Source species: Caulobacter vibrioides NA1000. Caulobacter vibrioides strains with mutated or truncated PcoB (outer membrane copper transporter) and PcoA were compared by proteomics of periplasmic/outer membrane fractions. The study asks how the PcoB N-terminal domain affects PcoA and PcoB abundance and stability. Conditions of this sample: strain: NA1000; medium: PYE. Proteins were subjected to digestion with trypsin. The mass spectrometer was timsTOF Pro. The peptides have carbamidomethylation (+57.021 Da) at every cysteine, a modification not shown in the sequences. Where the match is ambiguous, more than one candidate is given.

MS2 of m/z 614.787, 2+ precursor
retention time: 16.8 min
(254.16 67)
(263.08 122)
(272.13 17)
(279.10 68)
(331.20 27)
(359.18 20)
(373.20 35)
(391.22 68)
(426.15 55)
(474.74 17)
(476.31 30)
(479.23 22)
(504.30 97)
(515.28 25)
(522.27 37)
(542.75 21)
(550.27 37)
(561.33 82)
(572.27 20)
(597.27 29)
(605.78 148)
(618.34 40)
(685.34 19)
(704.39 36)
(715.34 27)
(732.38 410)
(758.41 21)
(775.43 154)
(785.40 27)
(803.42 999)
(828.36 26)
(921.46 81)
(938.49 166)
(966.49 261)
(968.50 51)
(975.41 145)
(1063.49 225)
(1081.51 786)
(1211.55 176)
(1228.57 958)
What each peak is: 254.16 (b2), 263.08 (y2), 279.10 (int(YD)), 373.20 (b3-H2O), 391.22 (b3), 426.15 (y3), 474.74 (b9-H2O(2+)), 476.31 (a4), 504.30 (b4), 561.33 (b5), 605.78 (parent-H2O(2+)), 618.34 (b6), 704.39 (a7), 732.38 (b7), 775.43 (a8), 803.42 (b8), 938.49 (a9), 966.49 (b9), 975.41 (y9), 1063.49 (b10-H2O), 1081.51 (b10), 1228.57 (parent)
Call: RPHIGGNAYDE (prob. 99%)
Elemental formula: C52H77N17O18
Calculated mass: 1227.5632 Da
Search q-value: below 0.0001
Protein match: UDP-galactopyranose mutase (CCNA_00465, A0A0H3C4Q9)
Species: Caulobacter vibrioides
Cleavage: one end was not made by the enzyme